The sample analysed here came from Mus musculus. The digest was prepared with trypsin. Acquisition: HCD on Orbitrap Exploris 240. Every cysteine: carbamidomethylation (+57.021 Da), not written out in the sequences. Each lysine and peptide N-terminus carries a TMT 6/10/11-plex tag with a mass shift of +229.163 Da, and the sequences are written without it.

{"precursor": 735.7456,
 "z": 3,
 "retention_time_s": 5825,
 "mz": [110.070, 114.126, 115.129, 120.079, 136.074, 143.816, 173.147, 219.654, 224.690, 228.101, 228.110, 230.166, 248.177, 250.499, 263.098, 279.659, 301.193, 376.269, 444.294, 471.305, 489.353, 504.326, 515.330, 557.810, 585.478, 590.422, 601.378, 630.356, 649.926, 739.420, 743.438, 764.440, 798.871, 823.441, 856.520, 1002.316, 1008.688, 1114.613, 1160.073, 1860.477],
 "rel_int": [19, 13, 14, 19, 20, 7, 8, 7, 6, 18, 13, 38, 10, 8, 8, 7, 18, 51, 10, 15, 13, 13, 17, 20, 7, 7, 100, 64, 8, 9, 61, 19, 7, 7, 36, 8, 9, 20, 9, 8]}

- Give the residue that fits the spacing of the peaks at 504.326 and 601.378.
  Measured gap 97.052 versus residue mass 97.053: a match to proline (P).

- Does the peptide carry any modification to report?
  No modification to report.

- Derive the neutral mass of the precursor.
  2204.215 Da, where the mass equals 3 times (m/z − 1.00728).

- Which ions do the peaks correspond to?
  {"y1": 376.269, "y2": 504.326, "y3": 601.378, "y3++": 301.193, "y4": 764.440, "b2": 444.294, "b3": 515.330, "b4": 630.356, "b5": 743.438, "b6": 856.520, "b9": 1114.613, "Imm-Y": 136.074, "whole tag": 230.166}

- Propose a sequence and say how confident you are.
  ITADLLSNGIDVYPQK (prob. 99%)

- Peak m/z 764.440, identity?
  It is y4 at m/z 764.440: the last 4 residues (YPQK), charge 1+.

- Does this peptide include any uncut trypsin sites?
  There are none.